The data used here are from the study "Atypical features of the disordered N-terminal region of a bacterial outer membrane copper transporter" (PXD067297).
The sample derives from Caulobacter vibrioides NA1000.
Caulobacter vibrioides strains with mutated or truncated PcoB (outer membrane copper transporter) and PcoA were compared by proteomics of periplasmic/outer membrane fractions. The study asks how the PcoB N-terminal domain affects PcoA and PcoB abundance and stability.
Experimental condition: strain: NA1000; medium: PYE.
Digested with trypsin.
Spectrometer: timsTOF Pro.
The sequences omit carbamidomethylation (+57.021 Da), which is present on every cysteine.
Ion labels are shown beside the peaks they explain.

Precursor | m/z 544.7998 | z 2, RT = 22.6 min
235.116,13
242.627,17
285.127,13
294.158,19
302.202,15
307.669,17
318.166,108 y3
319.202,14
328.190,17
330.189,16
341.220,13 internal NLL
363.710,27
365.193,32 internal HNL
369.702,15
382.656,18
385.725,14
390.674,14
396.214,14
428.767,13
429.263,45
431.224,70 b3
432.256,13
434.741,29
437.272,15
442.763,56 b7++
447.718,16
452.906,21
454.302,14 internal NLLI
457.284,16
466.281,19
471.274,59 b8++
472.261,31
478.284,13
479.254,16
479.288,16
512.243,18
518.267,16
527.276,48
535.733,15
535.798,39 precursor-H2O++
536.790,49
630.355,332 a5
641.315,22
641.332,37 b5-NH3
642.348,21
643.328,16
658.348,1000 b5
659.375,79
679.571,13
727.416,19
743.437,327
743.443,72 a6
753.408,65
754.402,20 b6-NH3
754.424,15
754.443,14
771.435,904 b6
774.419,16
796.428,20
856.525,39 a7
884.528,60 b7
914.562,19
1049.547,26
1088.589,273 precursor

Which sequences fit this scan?
RHHNLLIGE
Assignment confidence: probable